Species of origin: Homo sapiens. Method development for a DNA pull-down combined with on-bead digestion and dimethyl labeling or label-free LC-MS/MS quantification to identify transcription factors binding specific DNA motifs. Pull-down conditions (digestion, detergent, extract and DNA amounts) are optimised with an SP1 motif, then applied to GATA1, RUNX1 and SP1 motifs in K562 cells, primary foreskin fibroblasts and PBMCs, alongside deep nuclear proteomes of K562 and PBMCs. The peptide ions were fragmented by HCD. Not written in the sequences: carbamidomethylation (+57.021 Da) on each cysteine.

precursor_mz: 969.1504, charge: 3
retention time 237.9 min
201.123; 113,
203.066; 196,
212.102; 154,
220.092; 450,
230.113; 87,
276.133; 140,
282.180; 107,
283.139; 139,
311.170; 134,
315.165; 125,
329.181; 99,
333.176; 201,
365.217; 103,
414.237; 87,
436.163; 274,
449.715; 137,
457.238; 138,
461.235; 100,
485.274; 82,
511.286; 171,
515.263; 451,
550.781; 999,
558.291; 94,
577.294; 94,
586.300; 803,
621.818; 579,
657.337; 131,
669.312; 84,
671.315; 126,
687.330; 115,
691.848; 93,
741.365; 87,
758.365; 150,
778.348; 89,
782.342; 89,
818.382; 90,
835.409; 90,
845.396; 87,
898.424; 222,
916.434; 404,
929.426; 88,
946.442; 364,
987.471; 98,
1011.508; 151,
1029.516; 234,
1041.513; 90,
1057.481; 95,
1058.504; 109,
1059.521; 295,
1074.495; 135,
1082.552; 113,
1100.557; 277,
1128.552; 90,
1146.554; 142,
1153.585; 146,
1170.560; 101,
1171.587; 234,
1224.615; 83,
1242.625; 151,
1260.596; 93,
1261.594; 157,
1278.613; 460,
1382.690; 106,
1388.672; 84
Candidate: LSQQTEASALAAAASVQPLATQCFQLSN (firm, 99%)
Molecular formula: C123H201N35O44S; Precursor error: +0.2 ppm; Share of listed intensity explained: 52%; Backbone bonds with an ion: 16 of 27; Protein's organism: Homo sapiens; Residues whose order the peaks leave open: L1-S2, A14-Q17, P18-F24, S27-N28
Ions assigned: 201.123 (b2), 203.066 (y2-NH3), 212.102 (internal-QT-H2O), 220.092 (y2), 230.113 (internal-QT), 276.133 (internal-FQ), 282.180 (internal-PLA), 311.170 (b3-H2O), 315.165 (y3-H2O), 329.181 (b3), 333.176 (y3), 414.237 (internal-LATQ), 436.163 (internal-QCF), 457.238 (b4), 461.235 (y4), 511.286 (internal-PLATQ), 558.291 (b5), 669.312 (b6-H2O), 671.315 (internal-PLATQC), 687.330 (b6), 758.365 (b7), 845.396 (b8), 898.424 (b9-H2O), 916.434 (b9), 1011.508 (b10-H2O), 1029.516 (b10), 1082.552 (b11-H2O), 1100.557 (b11), 1153.585 (b12-H2O), 1171.587 (b12), 1224.615 (b13-H2O), 1242.625 (b13), 1260.596 (y11-H2O), 1261.594 (y11-NH3), 1278.613 (y11), 1382.690 (b15-H2O), 1388.672 (y12-H2O)